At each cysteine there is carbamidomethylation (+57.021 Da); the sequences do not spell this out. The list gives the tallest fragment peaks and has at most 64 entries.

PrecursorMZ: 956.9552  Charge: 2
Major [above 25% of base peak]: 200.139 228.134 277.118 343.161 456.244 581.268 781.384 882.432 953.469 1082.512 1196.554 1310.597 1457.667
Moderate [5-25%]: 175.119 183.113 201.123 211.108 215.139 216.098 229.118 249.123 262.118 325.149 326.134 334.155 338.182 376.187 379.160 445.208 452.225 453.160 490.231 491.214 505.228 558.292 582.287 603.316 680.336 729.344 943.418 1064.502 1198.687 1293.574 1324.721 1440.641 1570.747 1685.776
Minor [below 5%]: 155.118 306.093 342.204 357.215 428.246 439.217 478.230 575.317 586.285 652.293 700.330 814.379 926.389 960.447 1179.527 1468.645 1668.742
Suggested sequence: NLDLFNNEATTVENYR (prob. 99%)
Modified residues: none | Monoisotopic mass: 1911.8963 Da | Share of listed intensity explained: 85% | Backbone bonds with an ion: 14 of 15 | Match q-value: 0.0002 | Protein match: Acidic leucine-rich nuclear phosphoprotein 32 family member A (PSYICH_LOCUS9993, A0A9P0CW94) | Protein's organism: Psylliodes chrysocephalus | Observed mass: 1911.896 Da
Fragment annotation: 175.119 y1 | 338.182 y2 | 452.225 y3 | 581.268 y4 | 680.336 y5 | 781.384 y6 | 882.432 y7 | 953.469 y8 | 1082.512 y9 | 1196.554 y10 | 1310.597 y11 | 1457.667 y12 | 1570.747 y13 | 1685.776 y14 | 228.134 b2 | 343.161 b3 | 456.244 b4 | 603.316 b5 | 960.447 b8 | 1064.502 y9-18 | 1179.527 y10-17 | 1293.574 y11-17 | 1440.641 y12-17 | 1668.742 y14-17 | 211.108 b2-17 | 325.149 b3-18 | 326.134 b3-17 | 439.217 b4-17 | 586.285 b5-17 | 700.330 b6-17 | 814.379 b7-17 | 943.418 b8-17 | 200.139 a2 | 575.317 a5 | 183.113 TV-18 internal | 201.123 TV internal | 229.118 LD internal | 262.118 FN internal | 342.204 LDL internal | 376.187 DLF internal | 490.231 DLFN internal

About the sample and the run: The sample comes from Psylliodes chrysocephalus. Experimental condition: material: whole body, adult females (pool of 4). Enzyme: trypsin. Acquisition details: instrument Q Exactive, fragmentation HCD.